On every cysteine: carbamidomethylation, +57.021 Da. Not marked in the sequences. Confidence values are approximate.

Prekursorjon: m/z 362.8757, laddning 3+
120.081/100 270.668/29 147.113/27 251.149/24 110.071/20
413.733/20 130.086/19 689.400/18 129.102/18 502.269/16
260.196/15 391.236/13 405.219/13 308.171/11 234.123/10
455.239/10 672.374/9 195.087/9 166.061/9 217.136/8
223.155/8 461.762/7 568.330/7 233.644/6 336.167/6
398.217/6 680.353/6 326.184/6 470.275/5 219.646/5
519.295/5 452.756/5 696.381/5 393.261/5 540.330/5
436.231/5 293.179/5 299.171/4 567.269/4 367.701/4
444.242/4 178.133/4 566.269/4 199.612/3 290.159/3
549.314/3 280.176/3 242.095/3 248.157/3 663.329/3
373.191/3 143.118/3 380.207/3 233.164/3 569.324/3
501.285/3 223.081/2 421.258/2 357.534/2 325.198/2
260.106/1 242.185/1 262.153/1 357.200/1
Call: FLHGLQMLK - almost certain
Mods: none; Chemical formula: C51H83N13O11S; Calculated mass: 1085.6056 Da; Intensity explained: 72%; Backbone bonds with an ion: 8 of 8; Protein: Protein O-mannose kinase (POMK, Q9H5K3); Location: 119-127; Observed mass: 1085.605 Da; Residues whose order the peaks leave open: none
Assignments: y1 = 147.113, y2 = 260.196, y3 = 391.236, y4 = 519.295, y6 = 689.400, y7++ = 413.733, y8++ = 470.275, b3 = 398.217, b3++ = 199.612, b4 = 455.239, b6 = 696.381, y1-H2O = 129.102, y1-NH3 = 130.086, y2-H2O = 242.185, y4-H2O = 501.285, y4-NH3 = 502.269, y6-NH3 = 672.374, y7-NH3++ = 405.219, y8-NH3++ = 461.762, b3-H2O = 380.207, a2 = 233.164, prec-NH3+++ = 357.200, internal HG = 195.087, internal LH-CO = 223.155, internal LH = 251.149, internal QM = 260.106, internal GLQ = 299.171, internal LHG = 308.171, internal LQM = 373.191, internal LHGL = 421.258, internal HGLQ = 436.231, imm H = 110.071, imm F = 120.081, prec-NH3+++ iso1 = 357.534

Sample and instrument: The sample originates from Homo sapiens. Fragmentation was carried out by HCD.